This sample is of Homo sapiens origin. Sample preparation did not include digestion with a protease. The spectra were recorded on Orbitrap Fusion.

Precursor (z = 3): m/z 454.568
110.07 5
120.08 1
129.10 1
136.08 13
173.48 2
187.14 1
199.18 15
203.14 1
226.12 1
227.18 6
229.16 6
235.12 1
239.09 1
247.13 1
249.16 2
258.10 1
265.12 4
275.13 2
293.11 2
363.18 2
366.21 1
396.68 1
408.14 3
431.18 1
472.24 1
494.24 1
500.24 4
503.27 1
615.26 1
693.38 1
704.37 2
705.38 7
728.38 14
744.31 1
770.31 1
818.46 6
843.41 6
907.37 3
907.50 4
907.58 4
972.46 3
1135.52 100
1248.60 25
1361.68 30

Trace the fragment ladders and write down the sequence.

Charge 3+ and m/z 454.568 put the neutral mass of the precursor at 1360.682 Da.

With water plus a proton (19.018) as the starting point, the y ladder from the C-terminus reads:
y2 229.16: +210.14 = possibly L/I + P (order not shown)
y3 366.21: +137.05 = H
y4 503.27: +137.06 = H
y6 728.38: +225.11 = possibly P + Q (order not shown)
y7 843.41: +115.03 = D
y8 972.46: +129.05 = E
y9 1135.52: +163.06 = Y
y10 1248.60: +113.08 = L/I
The gap from the last y ion to the whole peptide (MH+) is 113.09, which corresponds to L/I

Combined: LLYED[gap 225.11]HH[gap 210.14]. These steps give only the mass of each gap. I and L are not distinguished.

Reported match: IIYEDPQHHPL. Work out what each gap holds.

- PQ: calculated 225.111, observed 225.11
- PL: calculated 210.137, observed 210.14
Total: 1360.678 Da calculated, 1360.682 Da from the precursor.

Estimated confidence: almost certain
Annotation: y9 at 1135.52, precursor at 1361.68, y10 at 1248.60, a2 at 199.18, y6 at 728.38, Y immonium at 136.08, y2 at 229.16, b2 at 227.18, y7 at 843.41, H immonium at 110.07, YE-CO internal at 265.12, PQHH internal at 500.24, YED internal at 408.14, y8 at 972.46, PQH internal at 363.18, HH internal at 275.13, YE internal at 293.11, y3 at 366.21, PQ internal at 226.12, y4 at 503.27, HH-CO internal at 247.13, HP internal at 235.12